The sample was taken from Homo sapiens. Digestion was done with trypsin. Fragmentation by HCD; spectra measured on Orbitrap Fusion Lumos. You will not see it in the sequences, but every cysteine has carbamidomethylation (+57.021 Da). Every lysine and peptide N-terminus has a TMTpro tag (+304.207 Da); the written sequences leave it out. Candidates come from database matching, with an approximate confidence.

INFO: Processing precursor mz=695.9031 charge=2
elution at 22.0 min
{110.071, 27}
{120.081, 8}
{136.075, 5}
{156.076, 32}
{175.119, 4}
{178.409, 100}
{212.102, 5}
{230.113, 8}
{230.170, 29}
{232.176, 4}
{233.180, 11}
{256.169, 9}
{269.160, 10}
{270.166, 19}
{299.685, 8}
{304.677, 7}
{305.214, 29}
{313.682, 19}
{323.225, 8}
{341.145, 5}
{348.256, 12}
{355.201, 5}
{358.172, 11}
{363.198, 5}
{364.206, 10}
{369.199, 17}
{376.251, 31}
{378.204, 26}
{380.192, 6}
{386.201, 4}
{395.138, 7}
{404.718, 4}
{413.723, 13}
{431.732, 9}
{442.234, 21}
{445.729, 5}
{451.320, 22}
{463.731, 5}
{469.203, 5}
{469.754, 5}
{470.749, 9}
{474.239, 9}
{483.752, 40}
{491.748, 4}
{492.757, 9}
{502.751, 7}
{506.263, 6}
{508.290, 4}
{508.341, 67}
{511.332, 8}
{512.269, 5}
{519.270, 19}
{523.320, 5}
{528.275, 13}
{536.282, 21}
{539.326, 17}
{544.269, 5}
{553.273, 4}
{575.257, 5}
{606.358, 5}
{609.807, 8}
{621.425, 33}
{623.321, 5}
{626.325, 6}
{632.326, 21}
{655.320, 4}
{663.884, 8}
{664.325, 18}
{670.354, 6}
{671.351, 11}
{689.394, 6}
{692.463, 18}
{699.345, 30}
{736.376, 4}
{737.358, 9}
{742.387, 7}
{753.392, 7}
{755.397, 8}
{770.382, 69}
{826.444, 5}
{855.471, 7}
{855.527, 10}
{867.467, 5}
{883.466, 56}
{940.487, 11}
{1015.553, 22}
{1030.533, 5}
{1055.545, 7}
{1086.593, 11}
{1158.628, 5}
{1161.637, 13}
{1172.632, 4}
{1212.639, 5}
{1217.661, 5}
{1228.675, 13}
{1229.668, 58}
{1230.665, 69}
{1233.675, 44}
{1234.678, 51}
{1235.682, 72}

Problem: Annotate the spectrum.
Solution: 451.320 -> y1, 508.341 -> y2, 621.425 -> y3, 692.463 -> y4, 855.527 -> y5, 1015.553 -> y6, 376.251 -> b1, 536.282 -> b2, 699.345 -> b3, 770.382 -> b4, 883.466 -> b5, 940.487 -> b6, 348.256 -> a1, 671.351 -> a3, 742.387 -> a4, 855.471 -> a5, 395.138 -> internal CYA, 136.075 -> imm. Y, 305.214 -> tag ion

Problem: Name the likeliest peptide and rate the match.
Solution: ACYAIGK (99%)

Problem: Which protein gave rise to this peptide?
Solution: V-type proton ATPase subunit B, kidney isoform (ATP6V1B1, P15313), residues 418 to 424; it is shared, with other genes numbering 1.